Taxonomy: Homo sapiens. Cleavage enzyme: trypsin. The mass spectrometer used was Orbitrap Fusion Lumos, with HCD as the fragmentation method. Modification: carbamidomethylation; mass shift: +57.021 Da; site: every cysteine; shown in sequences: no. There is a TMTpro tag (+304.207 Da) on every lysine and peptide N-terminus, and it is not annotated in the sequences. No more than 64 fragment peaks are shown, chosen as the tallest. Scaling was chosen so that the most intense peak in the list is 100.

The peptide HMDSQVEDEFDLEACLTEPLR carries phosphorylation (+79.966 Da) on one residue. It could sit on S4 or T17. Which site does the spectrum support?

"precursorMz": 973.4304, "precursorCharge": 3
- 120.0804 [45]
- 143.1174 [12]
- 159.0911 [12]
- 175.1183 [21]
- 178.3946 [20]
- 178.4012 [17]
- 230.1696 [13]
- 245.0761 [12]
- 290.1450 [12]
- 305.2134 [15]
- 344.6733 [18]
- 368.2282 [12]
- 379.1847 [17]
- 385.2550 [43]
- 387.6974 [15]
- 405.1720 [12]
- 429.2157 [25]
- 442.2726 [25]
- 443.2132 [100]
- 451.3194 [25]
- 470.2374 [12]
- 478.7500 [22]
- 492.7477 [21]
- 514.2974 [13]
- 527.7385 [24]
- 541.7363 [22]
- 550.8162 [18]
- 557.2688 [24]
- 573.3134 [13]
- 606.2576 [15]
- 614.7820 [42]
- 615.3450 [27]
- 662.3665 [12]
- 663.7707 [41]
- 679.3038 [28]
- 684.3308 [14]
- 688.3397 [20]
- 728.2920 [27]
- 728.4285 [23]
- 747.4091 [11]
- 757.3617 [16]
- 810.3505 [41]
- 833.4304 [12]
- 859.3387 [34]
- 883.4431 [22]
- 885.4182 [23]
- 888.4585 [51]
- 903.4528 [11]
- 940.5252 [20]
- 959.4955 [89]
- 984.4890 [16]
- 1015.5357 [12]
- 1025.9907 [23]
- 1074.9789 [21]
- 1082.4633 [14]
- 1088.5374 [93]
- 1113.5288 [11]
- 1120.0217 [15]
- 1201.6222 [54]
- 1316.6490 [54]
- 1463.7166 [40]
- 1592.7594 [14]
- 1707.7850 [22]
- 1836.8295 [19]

A fit to y8 at 959.4955, y9 at 1088.5374 and y10 at 1201.6222 is obtained with S4 and not with T17. HMDS(ph)QVEDEFDLEACLTEPLR, with S4 as the site.

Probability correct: 99%
Ions assigned:
| m/z | ion |
|---|---|
| 120.0804 | immonium F |
| 175.1183 | y1 |
| 245.0761 | int(ED) |
| 305.2134 | cleaved tag |
| 344.6733 | b3^2 |
| 368.2282 | y3-NH3 |
| 379.1847 | b4-H3PO4^2 |
| 385.2550 | y3 |
| 442.2726 | b1 |
| 443.2132 | b5-H3PO4^2 |
| 492.7477 | b6-H3PO4^2 |
| 514.2974 | y4 |
| 541.7363 | b6^2 |
| 557.2688 | b7-H3PO4^2 |
| 573.3134 | b2 |
| 606.2576 | b7^2 |
| 614.7820 | b8-H3PO4^2 |
| 615.3450 | y5 |
| 663.7707 | b8^2 |
| 679.3038 | b9-H3PO4^2 |
| 688.3397 | b3 |
| 728.2920 | b9^2 |
| 728.4285 | y6 |
| 757.3617 | b4-H3PO4 |
| 810.3505 | b11-H3PO4^2 |
| 859.3387 | b11^2 |
| 885.4182 | b5-H3PO4 |
| 888.4585 | y7 |
| 959.4955 | y8 |
| 984.4890 | b6-H3PO4 |
| 1082.4633 | b6 |
| 1088.5374 | y9 |
| 1113.5288 | b7-H3PO4 |
| 1201.6222 | y10 |
| 1316.6490 | y11 |
| 1463.7166 | y12 |
| 1592.7594 | y13 |
| 1707.7850 | y14 |
| 1836.8295 | y15 |